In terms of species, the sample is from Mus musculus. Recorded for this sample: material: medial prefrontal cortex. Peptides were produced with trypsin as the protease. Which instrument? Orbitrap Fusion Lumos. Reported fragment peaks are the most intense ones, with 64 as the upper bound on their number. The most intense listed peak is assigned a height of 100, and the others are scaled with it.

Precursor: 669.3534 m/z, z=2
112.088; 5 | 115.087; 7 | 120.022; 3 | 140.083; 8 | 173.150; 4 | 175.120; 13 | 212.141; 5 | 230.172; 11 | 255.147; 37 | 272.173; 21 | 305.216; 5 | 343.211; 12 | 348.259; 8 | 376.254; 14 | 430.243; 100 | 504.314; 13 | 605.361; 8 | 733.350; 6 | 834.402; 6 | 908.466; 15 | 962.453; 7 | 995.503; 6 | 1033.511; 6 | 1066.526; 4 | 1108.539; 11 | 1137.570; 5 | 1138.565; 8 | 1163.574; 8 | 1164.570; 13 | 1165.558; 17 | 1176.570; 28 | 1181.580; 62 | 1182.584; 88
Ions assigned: 175.120 (y1 +R) | 272.173 (y2 +P) | 343.211 (y3 +A) | 430.243 (y4 +S) | 733.350 (y7 +STD) | 834.402 (y8 +T) | 962.453 (y9 +Q) | 376.254 (b1 +(+304.21)-A) | 504.314 (b2 +Q) | 605.361 (b3 +T) | 908.466 (b6 +STD) | 995.503 (b7 +S) | 1066.526 (b8 +A) | 255.147 (y2-NH3) | 348.259 (a1) | 112.088 (R-NH3 immonium) | 305.216 (whole tag)
Peptide: (+304.21)-AQTSTDSAPR 99%
PTMs: a TMTpro tag on the N-terminus
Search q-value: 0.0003
Protein's organism: Mus musculus
Observed mass: 1336.692 Da
Order taken from the database: S4-D6